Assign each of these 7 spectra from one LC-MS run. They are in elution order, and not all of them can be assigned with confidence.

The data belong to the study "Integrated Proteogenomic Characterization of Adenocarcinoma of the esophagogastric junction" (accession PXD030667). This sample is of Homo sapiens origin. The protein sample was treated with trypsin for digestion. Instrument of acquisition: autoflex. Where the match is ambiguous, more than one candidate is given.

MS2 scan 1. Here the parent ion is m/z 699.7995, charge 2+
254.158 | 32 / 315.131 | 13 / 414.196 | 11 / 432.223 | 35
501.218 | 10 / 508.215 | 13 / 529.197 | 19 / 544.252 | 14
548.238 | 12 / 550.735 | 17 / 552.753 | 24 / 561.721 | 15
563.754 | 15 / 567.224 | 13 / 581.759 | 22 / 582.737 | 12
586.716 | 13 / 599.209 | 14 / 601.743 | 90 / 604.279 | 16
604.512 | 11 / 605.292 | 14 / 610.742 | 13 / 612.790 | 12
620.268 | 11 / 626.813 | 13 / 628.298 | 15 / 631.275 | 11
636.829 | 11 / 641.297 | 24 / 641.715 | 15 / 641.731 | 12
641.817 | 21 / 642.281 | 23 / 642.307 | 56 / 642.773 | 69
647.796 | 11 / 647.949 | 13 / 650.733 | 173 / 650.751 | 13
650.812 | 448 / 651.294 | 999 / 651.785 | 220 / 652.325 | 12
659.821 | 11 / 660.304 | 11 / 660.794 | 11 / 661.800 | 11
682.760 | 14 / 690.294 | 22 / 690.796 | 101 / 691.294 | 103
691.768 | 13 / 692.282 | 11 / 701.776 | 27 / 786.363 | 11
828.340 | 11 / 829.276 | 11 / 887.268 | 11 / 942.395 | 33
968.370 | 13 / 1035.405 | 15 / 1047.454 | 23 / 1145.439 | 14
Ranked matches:
#1 RPGSVS(ph)STDQER: very low
#2 RPGSVSS(ph)TDQER: very low
#3 RPGS(ph)VSSTDQER: very low
#4 RPGSVSST(ph)DQER: very low
Too few site-determining ions to place the modification firmly.
Matched peaks for the first candidate:
254.158	b2
432.223	y3
548.238	b10^2+
563.754	b11-H3PO4^2+
631.275	y5-NH3
650.812	prec-H3PO4^2+
690.796	prec-H2O^2+
691.294	prec-NH3^2+
1047.454	y10-H3PO4
1145.439	y10

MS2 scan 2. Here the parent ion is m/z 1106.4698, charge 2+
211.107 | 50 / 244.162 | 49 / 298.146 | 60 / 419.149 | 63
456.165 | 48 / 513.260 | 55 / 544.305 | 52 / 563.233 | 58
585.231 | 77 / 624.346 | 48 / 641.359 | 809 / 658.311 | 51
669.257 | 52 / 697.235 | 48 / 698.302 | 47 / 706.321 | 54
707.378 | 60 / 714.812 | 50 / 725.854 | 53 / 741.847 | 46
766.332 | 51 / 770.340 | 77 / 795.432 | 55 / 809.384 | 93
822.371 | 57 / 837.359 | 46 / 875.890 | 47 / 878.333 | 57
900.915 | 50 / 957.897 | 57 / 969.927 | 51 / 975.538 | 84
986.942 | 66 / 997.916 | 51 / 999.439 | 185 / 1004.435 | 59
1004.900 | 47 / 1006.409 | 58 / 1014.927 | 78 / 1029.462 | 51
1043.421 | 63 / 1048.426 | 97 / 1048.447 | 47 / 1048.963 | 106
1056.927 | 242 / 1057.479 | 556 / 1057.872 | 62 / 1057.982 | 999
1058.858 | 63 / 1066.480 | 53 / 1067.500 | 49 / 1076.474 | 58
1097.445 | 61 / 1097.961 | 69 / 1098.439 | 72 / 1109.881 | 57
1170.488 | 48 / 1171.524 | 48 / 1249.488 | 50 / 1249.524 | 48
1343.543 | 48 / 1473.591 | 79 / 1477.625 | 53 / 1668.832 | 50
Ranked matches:
#1 AEDMYSAQSHQAAT(ph)PPKDGK: fairly high
Mods: phosphorylation on T14
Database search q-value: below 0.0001
Matched peaks:
544.305	y5
624.346	y6-NH3
641.359	y6
795.432	y8-H3PO4
822.371	y7
878.333	b8-H2O
997.916	y18-NH3^2+
1004.900	b18^2+
1057.479	prec-H3PO4^2+
1057.982	prec-H3PO4^2+ M+1
1097.445	prec-H2O^2+
1097.961	prec-NH3^2+
1473.591	b14-H3PO4

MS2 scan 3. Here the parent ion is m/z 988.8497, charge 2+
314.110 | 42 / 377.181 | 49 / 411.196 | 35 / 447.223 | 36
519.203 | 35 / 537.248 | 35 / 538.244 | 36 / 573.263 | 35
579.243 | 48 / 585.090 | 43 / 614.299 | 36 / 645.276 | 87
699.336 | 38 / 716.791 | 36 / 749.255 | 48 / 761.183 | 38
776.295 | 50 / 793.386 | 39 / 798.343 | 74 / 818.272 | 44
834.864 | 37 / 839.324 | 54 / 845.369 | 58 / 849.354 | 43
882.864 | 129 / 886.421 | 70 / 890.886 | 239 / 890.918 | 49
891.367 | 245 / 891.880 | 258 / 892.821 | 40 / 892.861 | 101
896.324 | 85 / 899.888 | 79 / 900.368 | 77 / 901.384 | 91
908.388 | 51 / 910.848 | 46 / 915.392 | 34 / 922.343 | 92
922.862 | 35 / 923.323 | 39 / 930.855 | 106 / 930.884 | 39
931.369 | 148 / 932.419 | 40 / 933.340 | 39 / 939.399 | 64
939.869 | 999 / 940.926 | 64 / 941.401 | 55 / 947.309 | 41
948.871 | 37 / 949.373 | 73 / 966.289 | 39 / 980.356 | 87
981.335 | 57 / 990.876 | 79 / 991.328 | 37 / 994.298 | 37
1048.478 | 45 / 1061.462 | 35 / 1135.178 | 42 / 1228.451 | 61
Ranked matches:
#1 DLTHS(ph)DS(ph)ESSLHMSDR: low
#2 DLT(ph)HSDS(ph)ESSLHMSDR: very low
Too few site-determining ions to place the modification firmly.
Matched peaks for the first candidate:
377.181	y3
645.276	y5
749.255	b6
818.272	b7-H3PO4
915.392	y8-NH3
922.343	y15-H2O^2+
932.419	y8
939.869	prec-H3PO4^2+
947.309	b8-H3PO4
980.356	prec-NH3^2+
1061.462	y9
1228.451	y10

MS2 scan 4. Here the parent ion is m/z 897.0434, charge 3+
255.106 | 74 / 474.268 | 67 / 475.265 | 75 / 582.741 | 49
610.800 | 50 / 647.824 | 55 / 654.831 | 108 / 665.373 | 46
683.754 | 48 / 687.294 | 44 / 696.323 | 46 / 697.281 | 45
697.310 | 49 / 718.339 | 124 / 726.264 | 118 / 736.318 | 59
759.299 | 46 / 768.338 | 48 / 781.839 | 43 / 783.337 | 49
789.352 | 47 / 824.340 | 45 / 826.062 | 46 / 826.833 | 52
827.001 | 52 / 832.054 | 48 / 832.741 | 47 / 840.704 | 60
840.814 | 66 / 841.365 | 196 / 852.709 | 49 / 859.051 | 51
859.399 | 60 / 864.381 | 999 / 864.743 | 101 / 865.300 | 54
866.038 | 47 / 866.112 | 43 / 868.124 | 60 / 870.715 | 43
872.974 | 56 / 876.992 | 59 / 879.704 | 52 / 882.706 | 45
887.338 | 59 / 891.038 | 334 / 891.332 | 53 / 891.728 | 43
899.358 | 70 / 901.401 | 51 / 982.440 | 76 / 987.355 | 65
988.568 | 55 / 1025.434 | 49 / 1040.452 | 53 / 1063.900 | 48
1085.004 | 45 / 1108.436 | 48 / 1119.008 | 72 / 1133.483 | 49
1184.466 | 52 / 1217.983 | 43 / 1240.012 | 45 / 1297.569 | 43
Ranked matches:
#1 TRS(ph)WDSSSPVDRPEPEAAS(ph)PTTR: low
#2 T(ph)RSWDSSSPVDRPEPEAAS(ph)PTTR: very low
Too few site-determining ions to place the modification firmly.
Matched peaks for the first candidate:
474.268	y4
696.323	y12^2+
726.264	b5
783.337	y7
864.381	prec-H3PO4^3+
891.038	prec-H2O^3+
982.440	y18^2+
987.355	b8
1108.436	b19^2+

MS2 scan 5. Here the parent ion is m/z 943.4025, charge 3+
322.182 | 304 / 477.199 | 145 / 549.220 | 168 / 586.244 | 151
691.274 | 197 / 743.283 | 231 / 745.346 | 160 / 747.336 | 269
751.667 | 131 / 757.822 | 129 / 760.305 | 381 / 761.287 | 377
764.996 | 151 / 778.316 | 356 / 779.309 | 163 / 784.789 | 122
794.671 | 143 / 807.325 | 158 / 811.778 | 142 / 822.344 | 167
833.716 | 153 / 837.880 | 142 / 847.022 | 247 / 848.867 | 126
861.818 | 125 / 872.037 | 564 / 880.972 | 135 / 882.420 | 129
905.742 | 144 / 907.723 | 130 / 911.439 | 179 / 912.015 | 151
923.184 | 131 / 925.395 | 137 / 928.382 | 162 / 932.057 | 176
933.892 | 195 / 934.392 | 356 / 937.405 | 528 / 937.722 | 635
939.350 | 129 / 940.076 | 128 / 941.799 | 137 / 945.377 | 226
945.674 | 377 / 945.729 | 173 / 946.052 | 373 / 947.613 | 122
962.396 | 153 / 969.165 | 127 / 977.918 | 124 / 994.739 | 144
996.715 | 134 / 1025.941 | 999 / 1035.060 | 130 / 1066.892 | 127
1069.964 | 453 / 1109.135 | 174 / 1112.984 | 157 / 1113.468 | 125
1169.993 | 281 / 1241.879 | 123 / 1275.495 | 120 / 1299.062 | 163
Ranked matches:
#1 VDSSTNSSPSPQQSESLS(ph)PAHTSDFR: low
Matched peaks:
322.182	y2
549.220	y9^2+
586.244	b6-H2O
691.274	b7
760.305	b8-H2O
761.287	b8-NH3
778.316	b8
872.037	y24^3+
925.395	y16-NH3^2+
933.892	y16^2+
934.392	y16^2+ M+1
937.405	prec-H2O^3+
937.722	prec-NH3^3+
945.377	b10-NH3
962.396	b10
1025.941	y18^2+
1112.984	y20^2+
1169.993	y21^2+

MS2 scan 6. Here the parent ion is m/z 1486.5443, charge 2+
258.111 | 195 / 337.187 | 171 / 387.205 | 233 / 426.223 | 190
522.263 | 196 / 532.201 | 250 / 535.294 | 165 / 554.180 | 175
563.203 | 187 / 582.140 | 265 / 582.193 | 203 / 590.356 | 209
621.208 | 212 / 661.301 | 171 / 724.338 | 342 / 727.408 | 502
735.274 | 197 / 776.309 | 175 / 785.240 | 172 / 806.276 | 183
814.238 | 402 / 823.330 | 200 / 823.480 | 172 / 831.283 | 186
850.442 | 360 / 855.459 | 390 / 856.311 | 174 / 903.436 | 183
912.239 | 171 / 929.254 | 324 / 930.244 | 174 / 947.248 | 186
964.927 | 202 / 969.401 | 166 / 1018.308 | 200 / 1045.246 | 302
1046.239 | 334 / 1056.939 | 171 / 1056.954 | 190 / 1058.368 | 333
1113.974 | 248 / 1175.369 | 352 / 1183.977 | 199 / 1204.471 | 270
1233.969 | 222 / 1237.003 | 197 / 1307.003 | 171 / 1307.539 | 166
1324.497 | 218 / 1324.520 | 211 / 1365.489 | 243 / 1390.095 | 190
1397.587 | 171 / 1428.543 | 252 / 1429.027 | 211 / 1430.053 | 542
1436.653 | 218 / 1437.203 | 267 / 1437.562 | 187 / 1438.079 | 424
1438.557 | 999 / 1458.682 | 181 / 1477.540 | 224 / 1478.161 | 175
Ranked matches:
#1 YS(ph)DTTDS(ph)DPENEPFDEDQHTQITK: low
#2 YSDTT(ph)DS(ph)DPENEPFDEDQHTQITK: very low
#3 YS(ph)DTT(ph)DSDPENEPFDEDQHTQITK: very low
#4 YSDT(ph)TDS(ph)DPENEPFDEDQHTQITK: very low
Too few site-determining ions to place the modification firmly.
Matched peaks for the first candidate:
590.356	y5
727.408	y6
855.459	y7
947.248	b8-H3PO4
1045.246	b8
1113.974	y19-H3PO4^2+
1204.471	y20-H2O^2+
1437.562	prec-H3PO4^2+
1458.682	y12
1477.540	prec-H2O^2+

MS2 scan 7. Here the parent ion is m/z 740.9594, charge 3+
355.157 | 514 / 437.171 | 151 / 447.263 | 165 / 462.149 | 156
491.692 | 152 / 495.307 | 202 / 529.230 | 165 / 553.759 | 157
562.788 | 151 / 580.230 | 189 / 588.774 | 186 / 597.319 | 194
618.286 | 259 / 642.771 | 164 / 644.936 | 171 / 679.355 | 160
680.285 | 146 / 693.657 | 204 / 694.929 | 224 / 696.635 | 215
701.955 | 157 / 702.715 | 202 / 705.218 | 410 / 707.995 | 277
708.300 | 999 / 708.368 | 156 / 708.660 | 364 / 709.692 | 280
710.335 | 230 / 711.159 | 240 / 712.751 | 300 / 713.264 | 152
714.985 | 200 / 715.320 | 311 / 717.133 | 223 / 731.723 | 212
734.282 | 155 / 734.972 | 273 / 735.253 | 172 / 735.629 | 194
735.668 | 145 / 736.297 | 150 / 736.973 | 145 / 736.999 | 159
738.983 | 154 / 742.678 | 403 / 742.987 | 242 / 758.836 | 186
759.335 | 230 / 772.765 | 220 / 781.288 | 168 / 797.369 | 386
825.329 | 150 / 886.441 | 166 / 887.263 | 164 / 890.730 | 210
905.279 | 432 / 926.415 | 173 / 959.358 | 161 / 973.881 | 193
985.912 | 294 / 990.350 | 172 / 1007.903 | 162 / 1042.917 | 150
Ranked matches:
#1 HDS(ph)GLDSMKDEEYEQMVK: fairly high
Mods: phosphorylation on S3
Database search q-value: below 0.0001
Matched peaks:
462.149	b8^2+
705.218	b6
708.300	prec-H3PO4^3+
712.751	b12^2+
715.320	y11^2+
734.972	prec-H2O^3+
758.836	y12^2+
759.335	y12^2+ M+1
797.369	y6
825.329	b8-H3PO4
905.279	b8-H2O
926.415	y7